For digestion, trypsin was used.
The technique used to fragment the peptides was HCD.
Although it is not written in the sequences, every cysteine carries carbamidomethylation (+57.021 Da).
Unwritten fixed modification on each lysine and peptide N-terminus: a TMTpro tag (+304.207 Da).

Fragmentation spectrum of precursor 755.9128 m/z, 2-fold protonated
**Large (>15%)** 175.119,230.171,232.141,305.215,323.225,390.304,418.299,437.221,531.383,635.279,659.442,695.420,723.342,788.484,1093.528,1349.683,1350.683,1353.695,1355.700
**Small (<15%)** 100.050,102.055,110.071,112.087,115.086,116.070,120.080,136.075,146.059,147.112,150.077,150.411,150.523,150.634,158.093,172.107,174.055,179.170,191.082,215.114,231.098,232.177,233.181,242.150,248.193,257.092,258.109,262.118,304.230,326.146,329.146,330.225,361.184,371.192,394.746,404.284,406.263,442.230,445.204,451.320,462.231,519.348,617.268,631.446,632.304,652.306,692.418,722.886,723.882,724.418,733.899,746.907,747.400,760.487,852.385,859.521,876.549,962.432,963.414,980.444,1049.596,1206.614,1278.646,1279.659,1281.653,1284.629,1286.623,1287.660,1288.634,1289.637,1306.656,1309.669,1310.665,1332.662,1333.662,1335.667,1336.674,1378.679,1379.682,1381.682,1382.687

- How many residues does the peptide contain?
  Residues: 10.

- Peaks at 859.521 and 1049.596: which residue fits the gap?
  For a gap of 190.075, the match is tryptophan (W) with oxidation to kynurenine, with residue mass 190.074.

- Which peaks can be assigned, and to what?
  immonium E at 102.06; immonium R-NH3 at 112.09; y(1)-NH3 at 158.09; y(1) at 175.12; y(2)-NH3 at 215.11; y(2) at 232.14; intact tag at 305.22; int QEA at 329.15; y(3) at 361.18; int LQE at 371.19; a(1) at 390.30; b(1) at 418.30; int LQEA at 442.23; y(4)-NH3 at 445.20; y(4) at 462.23; b(2) at 531.38; a(3) at 631.45; y(5)-NH3 at 635.28; y(5) at 652.31; b(3) at 659.44; y(6) at 723.34; precursor-H2O++ at 746.91; precursor-NH3++ at 747.40; a(4) at 760.49; b(4) at 788.48; y(7) at 852.39; b(5) at 859.52; y(8)-H2O at 962.43; y(8)-NH3 at 963.41; y(8) at 980.44; b(6) at 1049.60; y(9) at 1093.53

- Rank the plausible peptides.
  1. ILQEAW[Trp->Kynurenin]TEGR [0.90]

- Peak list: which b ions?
  b1, b2, b3, b4, b5 and b6.

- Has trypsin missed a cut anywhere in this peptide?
  No missed sites.

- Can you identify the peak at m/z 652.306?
  m/z 652.306, ion y(5), the last 5 residues (WTEGR), charge 1+.